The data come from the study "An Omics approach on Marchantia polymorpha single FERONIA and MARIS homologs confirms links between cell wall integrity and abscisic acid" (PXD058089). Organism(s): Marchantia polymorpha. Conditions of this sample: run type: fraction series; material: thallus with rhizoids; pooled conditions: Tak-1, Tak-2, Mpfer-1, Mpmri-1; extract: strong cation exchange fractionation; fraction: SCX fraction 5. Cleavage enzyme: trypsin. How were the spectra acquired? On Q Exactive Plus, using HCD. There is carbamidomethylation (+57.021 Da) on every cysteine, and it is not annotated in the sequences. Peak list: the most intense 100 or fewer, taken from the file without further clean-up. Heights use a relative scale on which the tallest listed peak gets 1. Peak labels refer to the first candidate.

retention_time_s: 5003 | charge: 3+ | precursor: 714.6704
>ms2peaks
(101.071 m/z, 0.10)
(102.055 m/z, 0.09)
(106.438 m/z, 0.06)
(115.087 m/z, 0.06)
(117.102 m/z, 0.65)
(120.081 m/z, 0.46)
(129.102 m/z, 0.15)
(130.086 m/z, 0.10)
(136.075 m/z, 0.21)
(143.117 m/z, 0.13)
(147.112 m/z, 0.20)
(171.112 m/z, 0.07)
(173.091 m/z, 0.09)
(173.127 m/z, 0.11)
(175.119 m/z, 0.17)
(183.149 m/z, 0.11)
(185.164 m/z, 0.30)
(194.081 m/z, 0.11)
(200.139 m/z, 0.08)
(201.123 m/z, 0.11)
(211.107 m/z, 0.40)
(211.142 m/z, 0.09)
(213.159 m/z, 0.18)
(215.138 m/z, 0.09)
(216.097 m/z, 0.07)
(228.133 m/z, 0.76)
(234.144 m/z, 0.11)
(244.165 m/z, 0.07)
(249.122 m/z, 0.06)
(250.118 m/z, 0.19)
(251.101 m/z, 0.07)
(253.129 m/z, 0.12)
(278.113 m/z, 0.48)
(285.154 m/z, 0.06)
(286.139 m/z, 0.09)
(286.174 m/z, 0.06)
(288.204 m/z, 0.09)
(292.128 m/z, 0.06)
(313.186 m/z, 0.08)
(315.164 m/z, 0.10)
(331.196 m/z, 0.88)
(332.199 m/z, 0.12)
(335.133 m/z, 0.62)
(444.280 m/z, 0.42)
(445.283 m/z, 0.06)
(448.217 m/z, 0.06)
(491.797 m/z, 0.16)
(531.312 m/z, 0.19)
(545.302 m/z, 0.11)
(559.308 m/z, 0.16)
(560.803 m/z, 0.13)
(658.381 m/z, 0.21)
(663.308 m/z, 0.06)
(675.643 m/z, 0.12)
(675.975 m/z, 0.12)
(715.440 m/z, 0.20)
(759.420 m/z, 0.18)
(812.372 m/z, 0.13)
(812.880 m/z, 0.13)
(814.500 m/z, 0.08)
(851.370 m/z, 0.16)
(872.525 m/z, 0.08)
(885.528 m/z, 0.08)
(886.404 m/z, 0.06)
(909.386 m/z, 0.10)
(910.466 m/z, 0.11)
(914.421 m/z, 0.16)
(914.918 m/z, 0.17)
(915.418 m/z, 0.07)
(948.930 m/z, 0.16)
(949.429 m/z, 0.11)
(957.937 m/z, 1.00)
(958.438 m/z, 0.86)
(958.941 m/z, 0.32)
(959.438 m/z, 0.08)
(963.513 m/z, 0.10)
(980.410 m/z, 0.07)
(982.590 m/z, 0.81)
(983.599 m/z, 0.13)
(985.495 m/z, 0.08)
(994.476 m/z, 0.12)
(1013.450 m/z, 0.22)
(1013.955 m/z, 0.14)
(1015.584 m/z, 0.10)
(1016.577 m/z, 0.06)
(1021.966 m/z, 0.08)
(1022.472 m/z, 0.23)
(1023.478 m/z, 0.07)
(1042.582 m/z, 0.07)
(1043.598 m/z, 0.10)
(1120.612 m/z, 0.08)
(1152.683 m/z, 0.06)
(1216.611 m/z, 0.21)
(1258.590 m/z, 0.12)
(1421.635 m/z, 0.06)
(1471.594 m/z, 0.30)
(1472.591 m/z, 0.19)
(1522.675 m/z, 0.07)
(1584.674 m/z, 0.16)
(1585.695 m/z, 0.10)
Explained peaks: y1 = 147.11; y2 = 234.14; y3 = 331.20; y4 = 444.28; y5 = 559.31; y6 = 658.38; y7 = 759.42; y9 = 963.51; y12 = 1258.59; y13 = 1421.64; y15++ = 812.37; y17++ = 914.42; y18++ = 957.94; y19++ = 1021.97; b2 = 228.13; b3 = 315.16; y1-H2O = 129.10; y1-NH3 = 130.09; y3-H2O = 313.19; y18-H2O++ = 948.93; y19-NH3++ = 1013.45; b2-NH3 = 211.11; a2 = 200.14; int. TV-CO = 173.13; int. LP-CO = 183.15; int. TV = 201.12; int. LP = 211.14; int. QS = 216.10; int. FT = 249.12; int. YS = 251.10; int. SGF = 292.13; Q immonium = 101.07; F immonium = 120.08; Y immonium = 136.08; y3 iso1 = 332.20; y4 iso1 = 445.28; y15++ iso1 = 812.88; y17++ iso1 = 914.92; y17++ iso2 = 915.42; y18-H2O++ iso1 = 949.43; y18++ iso1 = 958.44; y18++ iso2 = 958.94; y18++ iso3 = 959.44; y19-NH3++ iso1 = 1013.96
Candidate: VQSGFTTYSGEGFTVDLPSK and a sodium ion in place of a proton (+21.982 Da), position not fixed by the fragments [probable, 90%]
Measured neutral mass: 2140.989 Da